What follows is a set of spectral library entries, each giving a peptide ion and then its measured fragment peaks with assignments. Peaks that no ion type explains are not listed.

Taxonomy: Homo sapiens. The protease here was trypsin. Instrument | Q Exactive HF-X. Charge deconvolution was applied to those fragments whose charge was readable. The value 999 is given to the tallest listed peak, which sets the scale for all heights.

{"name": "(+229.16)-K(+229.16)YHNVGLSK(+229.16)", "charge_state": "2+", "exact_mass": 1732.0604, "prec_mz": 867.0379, "data": [[230.171, 999, "intact tag"], [376.277, 226, "y1"], [463.309, 264, "y2"], [559.435, 132, "a1"], [576.393, 67, "y3"], [587.430, 470, "b1"], [633.415, 344, "y4"], [722.499, 114, "a2"], [732.483, 185, "y5"], [750.494, 186, "b2"], [846.528, 251, "y6"], [859.561, 58, "a3"], [887.553, 111, "b3"], [983.587, 77, "y7"], [1001.596, 400, "b4"], [1072.670, 107, "a5"], [1100.665, 187, "b5"], [1157.686, 191, "b6"], [1270.770, 39, "b7"]]}
How sure: firm, 99%